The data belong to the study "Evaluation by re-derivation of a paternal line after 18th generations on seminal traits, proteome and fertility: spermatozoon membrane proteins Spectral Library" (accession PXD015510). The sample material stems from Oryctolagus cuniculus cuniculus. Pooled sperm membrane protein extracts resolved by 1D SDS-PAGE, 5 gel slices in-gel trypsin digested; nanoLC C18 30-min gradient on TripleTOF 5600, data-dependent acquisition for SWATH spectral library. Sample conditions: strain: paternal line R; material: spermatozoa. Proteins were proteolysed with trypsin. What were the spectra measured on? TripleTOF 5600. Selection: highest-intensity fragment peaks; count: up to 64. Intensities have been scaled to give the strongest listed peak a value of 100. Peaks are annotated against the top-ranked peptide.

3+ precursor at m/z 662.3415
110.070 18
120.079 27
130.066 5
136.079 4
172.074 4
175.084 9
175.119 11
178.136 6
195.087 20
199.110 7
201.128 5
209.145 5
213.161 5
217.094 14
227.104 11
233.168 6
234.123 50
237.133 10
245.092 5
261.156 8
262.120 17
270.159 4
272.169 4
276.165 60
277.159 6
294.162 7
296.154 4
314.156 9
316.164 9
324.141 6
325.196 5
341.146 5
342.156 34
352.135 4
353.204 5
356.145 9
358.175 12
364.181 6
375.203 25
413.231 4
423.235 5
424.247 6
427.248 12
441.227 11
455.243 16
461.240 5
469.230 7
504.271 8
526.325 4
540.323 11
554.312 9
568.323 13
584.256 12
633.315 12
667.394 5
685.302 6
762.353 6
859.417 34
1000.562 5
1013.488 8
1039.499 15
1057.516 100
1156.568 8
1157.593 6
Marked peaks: 175.119 is y1; 276.165 is y2; 504.271 is y4; 633.315 is y5; 762.353 is y6; 859.417 is y7; 1057.516 is y9; 1156.568 is y10; 262.120 is b2; 375.203 is b3; 1039.499 is y9-H2O; 245.092 is b2-NH3; 358.175 is b3-NH3; 234.123 is a2; 195.087 is int GH; 227.104 is int PE; 237.133 is int HV; 342.156 is int FGH; 356.145 is int PEE; 469.230 is int PEEL; 584.256 is int PEELD; 685.302 is int PEELDT; 110.070 is imm. H; 120.079 is imm. F
Peptide call: NFLIFGHVPTPEELDTR [almost certain]
Theoretical neutral mass: 1984.0054 Da
Explained intensity: 65%
Cleavages seen: 10 of 16
From protein: Dynein axonemal heavy chain 17 (DNAH17, A0A5F9D8M1)
Position in protein: 390-406
Species: Oryctolagus cuniculus
Measured neutral mass: 1984.003 Da
Order not shown by the fragments: N1-F2, I4-H7, P9-T10, L14-D15